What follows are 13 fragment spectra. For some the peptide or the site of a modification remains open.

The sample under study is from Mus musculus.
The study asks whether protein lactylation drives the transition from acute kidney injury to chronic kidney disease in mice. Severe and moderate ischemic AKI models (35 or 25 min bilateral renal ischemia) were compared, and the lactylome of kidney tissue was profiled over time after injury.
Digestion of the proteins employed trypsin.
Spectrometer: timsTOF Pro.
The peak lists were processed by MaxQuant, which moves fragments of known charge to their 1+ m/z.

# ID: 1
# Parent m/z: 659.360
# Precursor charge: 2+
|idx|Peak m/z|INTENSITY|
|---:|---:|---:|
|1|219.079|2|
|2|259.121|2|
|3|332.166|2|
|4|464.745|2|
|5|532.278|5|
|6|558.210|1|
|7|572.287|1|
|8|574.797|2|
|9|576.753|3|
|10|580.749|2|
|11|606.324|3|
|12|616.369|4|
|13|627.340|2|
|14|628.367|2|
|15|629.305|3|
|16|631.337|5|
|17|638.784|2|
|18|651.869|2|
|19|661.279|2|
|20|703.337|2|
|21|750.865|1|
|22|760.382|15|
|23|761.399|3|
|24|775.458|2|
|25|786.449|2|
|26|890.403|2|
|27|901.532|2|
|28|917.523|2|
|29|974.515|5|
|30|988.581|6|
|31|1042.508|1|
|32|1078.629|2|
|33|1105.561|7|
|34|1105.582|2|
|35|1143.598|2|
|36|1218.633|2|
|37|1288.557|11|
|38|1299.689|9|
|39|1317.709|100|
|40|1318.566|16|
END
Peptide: VLMK[+86.0368]EVELDR
Assignment confidence: 90%
Fragment assignments: 532.278 (y4); 631.337 (y5); 760.382 (y6); 786.449 (b6); 974.515 (y7); 1105.561 (y8); 1143.598 (b9); 1218.633 (y9); 1317.709 (prec)

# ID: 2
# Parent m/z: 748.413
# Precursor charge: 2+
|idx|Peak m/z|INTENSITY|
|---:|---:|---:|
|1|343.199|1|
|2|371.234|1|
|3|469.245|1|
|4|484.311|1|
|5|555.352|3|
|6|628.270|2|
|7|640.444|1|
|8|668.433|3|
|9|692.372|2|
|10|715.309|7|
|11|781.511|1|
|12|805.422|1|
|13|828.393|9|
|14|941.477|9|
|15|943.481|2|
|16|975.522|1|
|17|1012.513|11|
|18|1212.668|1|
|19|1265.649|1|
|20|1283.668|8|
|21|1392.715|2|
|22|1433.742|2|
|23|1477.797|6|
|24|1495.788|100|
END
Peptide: LVGK[+86.0368]AIISC[+57.0215]SFSK
Assignment confidence: 90%
Fragment assignments: 343.199 (internal-GK[+86.0368]A); 484.311 (b4); 555.352 (b5); 628.270 (y5); 640.444 (a6); 668.433 (b6); 715.309 (y6); 781.511 (b7); 828.393 (y7); 941.477 (y8); 1012.513 (y9); 1265.649 (y11-18); 1283.668 (y11)

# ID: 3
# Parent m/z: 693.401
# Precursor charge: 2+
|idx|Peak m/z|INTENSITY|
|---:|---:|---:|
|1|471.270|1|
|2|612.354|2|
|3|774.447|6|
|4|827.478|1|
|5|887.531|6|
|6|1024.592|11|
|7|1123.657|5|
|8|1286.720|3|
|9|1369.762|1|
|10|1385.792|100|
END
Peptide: VYVHLK[+86.0368]NLASR
Assignment confidence: 85%
Fragment assignments: 612.354 (b5); 774.447 (y6); 887.531 (y7); 1024.592 (y8); 1123.657 (y9); 1286.720 (y10); 1385.792 (prec)

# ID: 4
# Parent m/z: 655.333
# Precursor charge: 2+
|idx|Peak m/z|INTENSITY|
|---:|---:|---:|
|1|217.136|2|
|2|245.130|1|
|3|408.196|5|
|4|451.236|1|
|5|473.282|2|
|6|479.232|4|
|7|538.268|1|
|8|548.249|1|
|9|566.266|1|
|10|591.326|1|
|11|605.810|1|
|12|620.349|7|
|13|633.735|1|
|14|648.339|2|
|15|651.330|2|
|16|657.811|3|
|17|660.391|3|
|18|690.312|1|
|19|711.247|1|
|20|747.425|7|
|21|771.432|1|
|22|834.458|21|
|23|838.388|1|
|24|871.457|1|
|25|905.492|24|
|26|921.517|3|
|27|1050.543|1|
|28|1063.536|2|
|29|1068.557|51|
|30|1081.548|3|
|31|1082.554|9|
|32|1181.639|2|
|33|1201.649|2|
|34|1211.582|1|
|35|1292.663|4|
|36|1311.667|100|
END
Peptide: VEC[+57.0215]SK[+86.0368]FGQIR
Assignment confidence: 40%
Fragment assignments: 473.282 (y4); 620.349 (y5); 690.312 (b5); 921.517 (y7); 1063.536 (y8-18); 1081.548 (y8)

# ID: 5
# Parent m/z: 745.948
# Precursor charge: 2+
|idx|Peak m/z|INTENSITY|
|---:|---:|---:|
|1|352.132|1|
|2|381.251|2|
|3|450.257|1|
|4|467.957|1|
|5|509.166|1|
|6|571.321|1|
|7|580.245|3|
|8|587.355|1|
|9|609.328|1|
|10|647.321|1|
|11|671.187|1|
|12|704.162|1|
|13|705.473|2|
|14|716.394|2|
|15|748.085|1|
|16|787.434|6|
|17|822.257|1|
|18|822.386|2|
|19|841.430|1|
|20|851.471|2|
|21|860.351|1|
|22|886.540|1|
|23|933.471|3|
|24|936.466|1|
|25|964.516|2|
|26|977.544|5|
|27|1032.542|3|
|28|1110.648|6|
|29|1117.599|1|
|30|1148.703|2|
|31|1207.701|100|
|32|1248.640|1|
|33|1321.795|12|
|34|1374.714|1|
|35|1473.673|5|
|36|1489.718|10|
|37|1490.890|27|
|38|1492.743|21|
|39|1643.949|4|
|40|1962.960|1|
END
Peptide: GIIPPILAETPK[+86.0368]R
Assignment confidence: 40%
Fragment assignments: 381.251 (b4); 587.355 (y4); 716.394 (y5); 787.434 (y6); 886.540 (b9-18); 1110.648 (y9); 1207.701 (y10); 1490.890 (prec)

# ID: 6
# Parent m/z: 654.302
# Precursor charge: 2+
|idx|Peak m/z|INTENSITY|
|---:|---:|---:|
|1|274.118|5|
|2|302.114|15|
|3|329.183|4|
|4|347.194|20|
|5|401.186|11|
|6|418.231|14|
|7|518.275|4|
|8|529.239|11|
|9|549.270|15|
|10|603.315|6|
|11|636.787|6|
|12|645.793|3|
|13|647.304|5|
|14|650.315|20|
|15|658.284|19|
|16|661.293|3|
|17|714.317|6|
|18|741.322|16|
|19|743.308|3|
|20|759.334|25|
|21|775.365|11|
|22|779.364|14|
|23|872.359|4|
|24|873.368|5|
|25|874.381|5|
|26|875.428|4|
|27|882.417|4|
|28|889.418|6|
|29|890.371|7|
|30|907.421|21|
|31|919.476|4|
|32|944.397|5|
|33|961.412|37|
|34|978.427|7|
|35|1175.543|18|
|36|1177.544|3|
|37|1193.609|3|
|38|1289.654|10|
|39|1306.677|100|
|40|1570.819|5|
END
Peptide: DWVQETMAK[+86.0368]N
Assignment confidence: 90%
Fragment assignments: 274.118 (a2); 302.114 (b2); 329.183 (y2-18); 347.194 (y2); 401.186 (b3); 418.231 (y3); 529.239 (b4); 549.270 (y4); 645.793 (prec-17^2+); 650.315 (y5); 658.284 (b5); 741.322 (b6-18); 759.334 (b6); 779.364 (y6); 872.359 (b7-18); 889.418 (y7-18); 890.371 (b7); 907.421 (y7); 961.412 (b8); 1175.543 (b9)

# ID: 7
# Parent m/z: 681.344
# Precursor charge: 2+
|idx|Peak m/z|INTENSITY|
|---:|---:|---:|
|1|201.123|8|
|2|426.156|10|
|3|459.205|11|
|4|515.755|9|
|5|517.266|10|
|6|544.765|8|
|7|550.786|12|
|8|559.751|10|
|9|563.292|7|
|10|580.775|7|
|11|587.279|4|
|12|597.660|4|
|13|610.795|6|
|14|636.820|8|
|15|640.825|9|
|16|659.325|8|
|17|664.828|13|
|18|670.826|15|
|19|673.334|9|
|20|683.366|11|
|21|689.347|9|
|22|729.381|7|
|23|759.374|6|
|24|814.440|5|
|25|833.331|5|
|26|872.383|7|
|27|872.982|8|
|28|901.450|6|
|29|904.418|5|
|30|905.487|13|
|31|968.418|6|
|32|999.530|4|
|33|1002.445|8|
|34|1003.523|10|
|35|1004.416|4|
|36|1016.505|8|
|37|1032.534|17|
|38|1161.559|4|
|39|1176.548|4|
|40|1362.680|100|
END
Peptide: SLEEK[+86.0368]NVEAEK
Assignment confidence: 40%
Fragment assignments: 201.123 (b2); 459.205 (b4); 673.334 (b5); 689.347 (y6); 1032.534 (y8); 1161.559 (y9)

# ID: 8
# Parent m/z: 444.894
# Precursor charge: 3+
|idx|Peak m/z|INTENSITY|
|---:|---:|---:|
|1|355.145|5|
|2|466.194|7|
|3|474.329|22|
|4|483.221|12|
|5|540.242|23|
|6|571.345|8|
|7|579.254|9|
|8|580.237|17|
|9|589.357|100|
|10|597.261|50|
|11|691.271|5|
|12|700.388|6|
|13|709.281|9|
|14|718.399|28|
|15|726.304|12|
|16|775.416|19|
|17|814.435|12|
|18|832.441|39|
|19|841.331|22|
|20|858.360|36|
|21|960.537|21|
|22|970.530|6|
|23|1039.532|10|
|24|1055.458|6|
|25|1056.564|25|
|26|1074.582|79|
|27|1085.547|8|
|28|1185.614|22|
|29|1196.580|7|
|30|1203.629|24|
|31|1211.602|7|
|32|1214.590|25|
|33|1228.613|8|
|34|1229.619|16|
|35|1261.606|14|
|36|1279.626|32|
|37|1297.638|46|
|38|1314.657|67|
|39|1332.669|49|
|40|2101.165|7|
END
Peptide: EENKGGEDK[+86.0368]LK
Assignment confidence: 90%
Fragment assignments: 474.329 (y3); 483.221 (b4-18); 540.242 (b5-18); 571.345 (y4-18); 589.357 (y4); 597.261 (b6-18); 700.388 (y5-18); 718.399 (y5); 726.304 (b7-18); 775.416 (y6); 814.435 (y7-18); 832.441 (y7); 841.331 (b8-18); 960.537 (y8); 1055.458 (b9-18); 1056.564 (y9-18); 1074.582 (y9); 1185.614 (y10-18); 1203.629 (y10); 1332.669 (prec)

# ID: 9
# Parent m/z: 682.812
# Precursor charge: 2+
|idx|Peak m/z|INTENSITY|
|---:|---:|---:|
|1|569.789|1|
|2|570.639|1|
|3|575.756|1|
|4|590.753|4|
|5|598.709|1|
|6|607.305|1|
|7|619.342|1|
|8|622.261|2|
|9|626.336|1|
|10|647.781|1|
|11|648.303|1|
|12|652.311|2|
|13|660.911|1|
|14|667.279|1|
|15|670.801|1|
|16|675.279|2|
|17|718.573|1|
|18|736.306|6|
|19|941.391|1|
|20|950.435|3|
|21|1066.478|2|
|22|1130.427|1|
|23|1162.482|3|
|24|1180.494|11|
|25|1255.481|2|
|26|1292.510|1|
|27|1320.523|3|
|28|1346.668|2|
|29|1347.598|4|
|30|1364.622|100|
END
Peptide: ALDDK[+86.0368]NC[+57.0215]WEK
Assignment confidence: 40%
Fragment assignments: 590.753 (y8^2+); 622.261 (y4); 736.306 (y5); 950.435 (y6); 1162.482 (y8-18); 1180.494 (y8)

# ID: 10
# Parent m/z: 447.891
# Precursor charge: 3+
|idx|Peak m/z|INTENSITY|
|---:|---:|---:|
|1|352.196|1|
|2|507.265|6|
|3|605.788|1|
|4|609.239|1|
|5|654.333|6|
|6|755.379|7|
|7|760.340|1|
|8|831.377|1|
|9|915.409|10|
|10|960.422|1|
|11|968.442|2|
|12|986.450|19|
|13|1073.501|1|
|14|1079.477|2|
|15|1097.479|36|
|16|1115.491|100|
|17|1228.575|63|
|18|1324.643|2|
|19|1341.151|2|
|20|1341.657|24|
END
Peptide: LLEAC[+57.0215]TFHK[+86.0368]H
Assignment confidence: 90%
Fragment assignments: 352.196 (y2-18); 507.265 (y3); 605.788 (y9-18^2+); 654.333 (y4); 755.379 (y5); 915.409 (y6); 968.442 (y7-18); 986.450 (y7); 1097.479 (y8-18); 1115.491 (y8); 1228.575 (y9); 1341.657 (prec)

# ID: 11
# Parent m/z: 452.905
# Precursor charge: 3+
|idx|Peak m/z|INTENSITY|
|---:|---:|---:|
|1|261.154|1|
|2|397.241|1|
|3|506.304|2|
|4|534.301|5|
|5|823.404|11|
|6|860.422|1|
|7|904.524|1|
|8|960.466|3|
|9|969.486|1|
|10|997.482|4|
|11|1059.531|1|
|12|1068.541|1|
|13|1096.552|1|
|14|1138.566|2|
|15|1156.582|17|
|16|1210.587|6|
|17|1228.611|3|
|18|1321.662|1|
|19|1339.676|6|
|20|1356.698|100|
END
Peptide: K[+72.0211]PVHPNDHVNK
Assignment confidence: 90%
Fragment assignments: 261.154 (y2); 397.241 (b3); 506.304 (a4); 534.301 (b4); 823.404 (y7); 860.422 (b7); 960.466 (y8); 969.486 (a8); 997.482 (b8); 1059.531 (y9); 1096.552 (b9); 1138.566 (y10-18); 1156.582 (y10); 1210.587 (b10); 1356.698 (prec)

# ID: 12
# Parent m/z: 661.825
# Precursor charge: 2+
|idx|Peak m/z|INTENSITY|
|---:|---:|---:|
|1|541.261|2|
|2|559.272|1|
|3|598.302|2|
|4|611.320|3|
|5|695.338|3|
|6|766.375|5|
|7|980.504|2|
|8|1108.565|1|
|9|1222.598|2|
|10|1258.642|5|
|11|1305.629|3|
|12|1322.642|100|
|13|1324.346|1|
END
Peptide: unassigned

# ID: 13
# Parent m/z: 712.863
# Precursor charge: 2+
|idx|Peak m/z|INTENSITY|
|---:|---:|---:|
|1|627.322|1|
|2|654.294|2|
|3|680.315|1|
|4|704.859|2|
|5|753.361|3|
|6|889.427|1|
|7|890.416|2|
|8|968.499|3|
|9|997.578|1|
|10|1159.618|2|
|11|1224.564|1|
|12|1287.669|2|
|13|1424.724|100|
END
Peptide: HQK[+86.0368]FFDLFEK
Assignment confidence: 40%
Fragment assignments: 627.322 (b4); 889.427 (b6); 1159.618 (y8); 1287.669 (y9); 1424.724 (prec)